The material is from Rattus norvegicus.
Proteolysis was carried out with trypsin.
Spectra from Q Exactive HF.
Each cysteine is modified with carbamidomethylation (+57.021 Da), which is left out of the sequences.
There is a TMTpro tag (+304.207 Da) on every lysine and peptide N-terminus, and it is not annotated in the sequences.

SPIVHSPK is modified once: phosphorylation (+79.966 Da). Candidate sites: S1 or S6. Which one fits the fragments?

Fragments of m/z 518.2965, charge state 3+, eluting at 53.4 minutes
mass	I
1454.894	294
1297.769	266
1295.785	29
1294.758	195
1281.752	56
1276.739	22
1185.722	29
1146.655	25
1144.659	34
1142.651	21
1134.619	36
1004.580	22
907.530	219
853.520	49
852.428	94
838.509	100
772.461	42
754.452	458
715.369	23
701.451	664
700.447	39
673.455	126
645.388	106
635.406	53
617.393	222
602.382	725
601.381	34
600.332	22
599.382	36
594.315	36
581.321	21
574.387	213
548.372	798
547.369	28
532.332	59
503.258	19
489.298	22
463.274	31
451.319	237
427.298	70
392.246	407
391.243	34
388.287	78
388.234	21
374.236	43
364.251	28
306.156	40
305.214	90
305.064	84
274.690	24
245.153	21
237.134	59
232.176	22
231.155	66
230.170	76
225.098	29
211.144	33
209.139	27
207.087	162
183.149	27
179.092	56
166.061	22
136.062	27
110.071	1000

What is seen for b1 at 392.246, b3 at 602.382 and b4 at 701.451 fits S6 and does not fit S1. So it is S6: SPIVHS(ph)PK.

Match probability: 0.99
Peak annotations: H immonium (110.071) | y2 (548.372) | b3 (602.382) | b4 (701.451) | y4-H3PO4 (754.452) | b1 (392.246) | y1 (451.319) | y3-H3PO4 (617.393) | b6-H3PO4 (907.530) | a3 (574.387) | a4 (673.455) | b5 (838.509) | y4 (852.428) | cleaved tag (305.214) | internal-HS(ph) (305.064) | y7-H3PO4(2+) (532.332) | internal-VH (237.134) | y5-H3PO4 (853.520) | internal-PI (211.144) | a1 (364.251) | internal-PI-CO (183.149) | internal-VH-CO (209.139) | y2(2+) (274.690) | y3 (715.369) | b7-H3PO4 (1004.580) | b2 (489.298) | y7(2+) (581.321) | b6(2+) (503.258)